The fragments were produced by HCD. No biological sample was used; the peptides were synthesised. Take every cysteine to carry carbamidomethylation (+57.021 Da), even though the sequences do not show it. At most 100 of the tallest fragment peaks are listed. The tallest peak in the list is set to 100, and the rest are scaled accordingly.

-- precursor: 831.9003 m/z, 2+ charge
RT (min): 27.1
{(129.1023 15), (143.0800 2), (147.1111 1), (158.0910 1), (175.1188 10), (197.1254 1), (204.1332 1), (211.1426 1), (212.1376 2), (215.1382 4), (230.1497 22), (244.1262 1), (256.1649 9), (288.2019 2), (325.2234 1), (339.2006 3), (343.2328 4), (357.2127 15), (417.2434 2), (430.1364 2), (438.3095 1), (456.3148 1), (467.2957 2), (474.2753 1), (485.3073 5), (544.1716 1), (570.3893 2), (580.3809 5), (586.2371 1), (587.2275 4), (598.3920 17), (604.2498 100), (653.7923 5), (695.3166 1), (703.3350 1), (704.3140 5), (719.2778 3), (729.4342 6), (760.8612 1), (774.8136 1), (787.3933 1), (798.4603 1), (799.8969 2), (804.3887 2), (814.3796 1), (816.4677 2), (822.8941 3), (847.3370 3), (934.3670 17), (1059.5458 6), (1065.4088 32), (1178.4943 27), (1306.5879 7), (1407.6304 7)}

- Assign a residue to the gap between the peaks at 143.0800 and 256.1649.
  The gap amounts to 113.0849; the matching residue is leucine or isoleucine (L/I) at residue mass 113.0841.

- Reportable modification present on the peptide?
  No reportable modification.

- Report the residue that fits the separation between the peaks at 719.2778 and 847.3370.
  A residue mass of 128.0586, that of glutamine (Q), matches the observed gap of 128.0592.

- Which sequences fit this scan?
  AAITKIMSQDPGCDR - 0.99

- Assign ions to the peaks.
  y_1 at 175.12 | y_5 at 604.25 | y_6 at 719.28 | y_7 at 847.34 | y_8 at 934.37 | y_9 at 1065.41 | y_10 at 1178.49 | y_11 at 1306.59 | y_11++ at 653.79 | y_12 at 1407.63 | y_12++ at 704.31 | y_13++ at 760.86 | b_2 at 143.08 | b_3 at 256.16 | b_4 at 357.21 | b_5 at 485.31 | b_6 at 598.39 | b_7 at 729.43 | b_8 at 816.47 | b_10 at 1059.55 | y_1-NH3 at 158.09 | y_5-H2O at 586.24 | y_5-NH3 at 587.23 | y_12-H2O++ at 695.32 | b_4-H2O at 339.20 | b_5-H2O at 467.30 | b_6-H2O at 580.38 | b_8-H2O at 798.46 | precursor-H2O++ at 822.89 | TK-H2O internal at 212.14 | IT internal at 215.14 | TK internal at 230.15 | ITK-H2O internal at 325.22 | ITK internal at 343.23 | DPGC internal at 430.14 | ITKI internal at 456.31 | TKIM internal at 474.28

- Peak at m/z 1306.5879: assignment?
  m/z: 1306.5879 | Ion: y_11 | Description: the last 11 residues (KIMSQDPGCDR), charge 1+

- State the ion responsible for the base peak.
  m/z 604.2498 is y_5: the last 5 residues (PGCDR), charge 1+.

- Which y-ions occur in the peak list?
  y1, y5, y6, y7, y8, y9, y10, y11, y12 and y13.

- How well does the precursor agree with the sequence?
  Against the calculated m/z of 831.9005, the error is -0.3 ppm.